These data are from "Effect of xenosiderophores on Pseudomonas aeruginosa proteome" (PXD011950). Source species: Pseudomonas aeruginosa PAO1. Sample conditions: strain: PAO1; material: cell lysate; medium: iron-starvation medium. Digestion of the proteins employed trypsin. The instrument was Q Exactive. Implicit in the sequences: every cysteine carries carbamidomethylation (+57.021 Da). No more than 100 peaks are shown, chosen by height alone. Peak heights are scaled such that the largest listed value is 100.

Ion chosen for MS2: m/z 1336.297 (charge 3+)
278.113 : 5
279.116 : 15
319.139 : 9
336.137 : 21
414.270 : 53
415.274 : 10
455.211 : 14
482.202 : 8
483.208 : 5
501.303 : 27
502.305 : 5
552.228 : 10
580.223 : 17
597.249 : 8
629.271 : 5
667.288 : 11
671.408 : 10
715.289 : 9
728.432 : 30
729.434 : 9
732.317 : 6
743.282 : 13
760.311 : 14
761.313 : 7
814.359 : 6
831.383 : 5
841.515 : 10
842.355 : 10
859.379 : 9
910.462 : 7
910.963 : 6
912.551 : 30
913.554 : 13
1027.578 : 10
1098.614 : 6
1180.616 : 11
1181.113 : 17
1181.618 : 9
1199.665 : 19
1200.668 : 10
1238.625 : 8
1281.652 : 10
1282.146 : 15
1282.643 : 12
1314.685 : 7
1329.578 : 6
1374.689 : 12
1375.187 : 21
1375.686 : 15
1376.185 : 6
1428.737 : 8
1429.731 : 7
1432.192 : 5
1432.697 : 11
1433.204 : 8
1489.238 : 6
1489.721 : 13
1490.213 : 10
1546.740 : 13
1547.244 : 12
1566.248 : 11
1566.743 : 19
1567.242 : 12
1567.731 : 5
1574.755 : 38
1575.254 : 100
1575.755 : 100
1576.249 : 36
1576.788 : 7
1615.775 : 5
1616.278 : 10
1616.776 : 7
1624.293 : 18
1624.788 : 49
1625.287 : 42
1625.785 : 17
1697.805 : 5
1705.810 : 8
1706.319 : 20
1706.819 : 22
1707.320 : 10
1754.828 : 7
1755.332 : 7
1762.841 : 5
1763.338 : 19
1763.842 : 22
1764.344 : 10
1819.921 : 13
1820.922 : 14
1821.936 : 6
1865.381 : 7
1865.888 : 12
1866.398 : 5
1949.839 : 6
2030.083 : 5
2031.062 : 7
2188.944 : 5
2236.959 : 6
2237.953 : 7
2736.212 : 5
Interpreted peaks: internal NY (278.113) | b2 (279.116) | internal GFN (319.139) | b3 (336.137) | y4 (414.270) | y4 M+1 (415.274) | internal GFNY (482.202) | internal GFNY M+1 (483.208) | y5 (501.303) | y5 M+1 (502.305) | b5-NH3 (580.223) | b5 (597.249) | y7 (671.408) | y8 (728.432) | y8 M+1 (729.434) | a6 (732.317) | b6-NH3 (743.282) | b6 (760.311) | b6 M+1 (761.313) | a7 (831.383) | y9 (841.515) | b7-NH3 (842.355) | b7 (859.379) | y18^2 (910.462) | y18^2 M+1 (910.963) | y10 (912.551) | y10 M+1 (913.554) | y11 (1027.578) | y12 (1098.614) | y23^2 (1180.616) | y23^2 M+1 (1181.113) | y23^2 M+2 (1181.618) | y13 (1199.665) | y13 M+1 (1200.668) | y25^2 (1281.652) | y25^2 M+1 (1282.146) | y25^2 M+2 (1282.643) | y14 (1314.685) | y26^2 (1374.689) | y26^2 M+1 (1375.187) | y26^2 M+2 (1375.686) | y26^2 M+3 (1376.185) | y15 (1428.737) | y15 M+1 (1429.731) | y27^2 (1432.192) | y27^2 M+1 (1432.697) | y27^2 M+2 (1433.204) | y28^2 (1489.238) | y30-NH3^2 (1566.248) | y30-NH3^2 M+1 (1566.743) | y30-NH3^2 M+2 (1567.242) | y30-NH3^2 M+3 (1567.731) | y30^2 (1574.755) | y30^2 M+1 (1575.254) | y30^2 M+2 (1575.755) | y30^2 M+3 (1576.249) | y31^2 (1624.293) | y31^2 M+1 (1624.788) | y31^2 M+2 (1625.287) | y31^2 M+3 (1625.785) | y32^2 (1705.810) | y32^2 M+1 (1706.319) | y32^2 M+2 (1706.819) | y32^2 M+3 (1707.320) | y33^2 (1762.841) | y33^2 M+1 (1763.338) | y33^2 M+2 (1763.842) | y33^2 M+3 (1764.344) | y18 (1819.921) | y18 M+1 (1820.922) | y18 M+2 (1821.936) | y20 (2030.083)
Call: MFGFNYVGNNDWSDSSRPLPFFNDTADALGGLSPLGK 99%
Modifications: none
Elemental formula: C181H260N46O56S
Calculated mass: 4005.8632 Da
Bonds covered: 24 of 36
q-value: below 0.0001
Source protein: Probable dipeptidase (PA2393, Q9I187)
Protein positions: 191-227
Species: Pseudomonas aeruginosa
Order not fixed by the main ion series: M1-F2, G8-N9, S13-D14, S15-R17, P18-L19, P20-F22, G31-L32, P34-K37